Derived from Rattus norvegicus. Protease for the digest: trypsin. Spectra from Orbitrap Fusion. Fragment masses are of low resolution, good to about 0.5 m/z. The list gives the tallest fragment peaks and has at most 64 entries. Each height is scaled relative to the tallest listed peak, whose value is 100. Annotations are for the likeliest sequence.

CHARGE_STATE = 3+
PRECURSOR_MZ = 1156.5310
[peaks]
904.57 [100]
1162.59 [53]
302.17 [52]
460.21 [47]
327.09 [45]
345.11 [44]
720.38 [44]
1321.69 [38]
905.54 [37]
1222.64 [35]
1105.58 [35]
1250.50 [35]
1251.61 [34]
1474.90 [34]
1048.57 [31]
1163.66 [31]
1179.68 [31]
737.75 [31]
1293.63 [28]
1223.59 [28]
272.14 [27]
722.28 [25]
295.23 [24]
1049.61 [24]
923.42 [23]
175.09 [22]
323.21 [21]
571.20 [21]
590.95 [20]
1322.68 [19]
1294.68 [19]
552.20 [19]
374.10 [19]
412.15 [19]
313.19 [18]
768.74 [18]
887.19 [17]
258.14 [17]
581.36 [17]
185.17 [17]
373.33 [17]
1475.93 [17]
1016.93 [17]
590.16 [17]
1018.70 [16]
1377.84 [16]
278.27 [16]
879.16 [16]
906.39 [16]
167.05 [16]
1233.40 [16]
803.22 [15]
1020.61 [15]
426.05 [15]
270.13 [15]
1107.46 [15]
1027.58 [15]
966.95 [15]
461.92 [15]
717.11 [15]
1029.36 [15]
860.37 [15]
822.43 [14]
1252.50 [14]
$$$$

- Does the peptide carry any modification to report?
  Yes, the peptide bears carbamidomethylation on C17.

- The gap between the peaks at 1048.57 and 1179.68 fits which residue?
  Here the gap is 131.11, a match for methionine (M) with its residue mass of 131.04.

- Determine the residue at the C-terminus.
  Arginine, symbol R.

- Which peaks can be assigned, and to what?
  y1 = 175.09 | y2 = 272.14 | y3 = 373.33 | y4 = 460.21 | y6 = 720.38 | y8 = 904.57 | y9 = 1018.70 | y10 = 1105.58 | y11 = 1162.59 | y13 = 1377.84 | y14 = 1474.90 | y18^2 = 966.95 | b8 = 822.43 | b10 = 1048.57 | b11 = 1179.68 | b11^2 = 590.16 | b12 = 1250.50 | b13 = 1321.69 | b15^2 = 768.74 | a13 = 1293.63 | y8 isotope = 905.54 | b10 isotope = 1049.61 | y11 isotope = 1163.66 | b12 isotope = 1251.61 | b13 isotope = 1322.68 | y14 isotope = 1475.93

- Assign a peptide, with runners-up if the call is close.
  ASGAYRDTPEMAAQSPC[Carbamidomethyl]SIPSQGSNPSFLSTPR 99%

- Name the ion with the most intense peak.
  m/z 904.57 is identified as y8, representing the last 8 residues (PSFLSTPR), charge 1+.

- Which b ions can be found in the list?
  b8, b10, b11, b12, b13 and b15.